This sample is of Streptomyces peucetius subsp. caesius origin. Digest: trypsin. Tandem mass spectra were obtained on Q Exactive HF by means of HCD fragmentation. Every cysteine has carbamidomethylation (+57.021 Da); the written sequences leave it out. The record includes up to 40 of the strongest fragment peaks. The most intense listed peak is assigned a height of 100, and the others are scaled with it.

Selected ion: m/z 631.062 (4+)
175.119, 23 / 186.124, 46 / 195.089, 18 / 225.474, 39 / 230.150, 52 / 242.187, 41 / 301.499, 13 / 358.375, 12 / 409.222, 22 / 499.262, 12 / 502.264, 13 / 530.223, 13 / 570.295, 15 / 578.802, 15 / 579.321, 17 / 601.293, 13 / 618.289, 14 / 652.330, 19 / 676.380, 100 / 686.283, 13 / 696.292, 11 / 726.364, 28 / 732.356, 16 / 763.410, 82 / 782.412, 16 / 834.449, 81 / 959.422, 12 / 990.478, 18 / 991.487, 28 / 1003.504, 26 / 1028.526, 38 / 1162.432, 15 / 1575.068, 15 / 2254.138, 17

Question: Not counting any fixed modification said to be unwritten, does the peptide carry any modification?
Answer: Modifications to report: none.

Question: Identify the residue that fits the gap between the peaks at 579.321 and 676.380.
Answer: Spacing 97.059 -> proline (P), residue mass 97.053.

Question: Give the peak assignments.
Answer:
m/z 676.380: y6
m/z 763.410: y7
m/z 834.449: y8
m/z 186.124: b2
m/z 1028.526: y10
m/z 175.119: y1
m/z 409.222: y3
m/z 652.330: y12^2+
m/z 195.089: internal-GH
m/z 579.321: y5
m/z 782.412: y14^2+
m/z 578.802: y11^2+
m/z 601.293: b6
m/z 502.264: internal-PGIYA

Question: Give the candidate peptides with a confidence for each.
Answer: GKDDGKGGDQIFFQGHASPGIYAR [99%]

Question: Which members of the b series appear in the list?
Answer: b2 and b6.

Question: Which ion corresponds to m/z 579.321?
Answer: The peak at m/z 579.321 belongs to y5, i.e. the last 5 residues (GIYAR), charge 1+.

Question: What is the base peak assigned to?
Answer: That's y6 at m/z 676.380, in other words the last 6 residues (PGIYAR), charge 1+.

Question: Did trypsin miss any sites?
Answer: 2, on the C-terminal side of K2 and K6.